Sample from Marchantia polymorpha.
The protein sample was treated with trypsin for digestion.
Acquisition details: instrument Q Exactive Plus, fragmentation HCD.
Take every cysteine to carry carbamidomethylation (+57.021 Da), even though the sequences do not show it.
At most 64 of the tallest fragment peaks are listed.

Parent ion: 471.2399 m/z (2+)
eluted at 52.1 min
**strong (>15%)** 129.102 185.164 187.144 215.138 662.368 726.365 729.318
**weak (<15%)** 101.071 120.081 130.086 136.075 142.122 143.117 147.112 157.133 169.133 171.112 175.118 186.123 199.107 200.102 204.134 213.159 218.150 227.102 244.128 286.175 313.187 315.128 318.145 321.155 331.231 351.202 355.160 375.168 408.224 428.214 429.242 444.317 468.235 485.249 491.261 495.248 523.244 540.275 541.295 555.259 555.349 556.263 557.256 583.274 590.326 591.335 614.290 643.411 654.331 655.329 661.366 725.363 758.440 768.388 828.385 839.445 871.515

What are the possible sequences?
1) IVDEFYR | 95%

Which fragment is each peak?
175.118 (y1) | 485.249 (y3) | 614.290 (y4) | 729.318 (y5) | 828.385 (y6) | 213.159 (b2) | 321.155 (y2-NH3) | 185.164 (a2) | 120.081 (imm(F)) | 136.075 (imm(Y))

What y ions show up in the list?
y1, y3, y4, y5 and y6.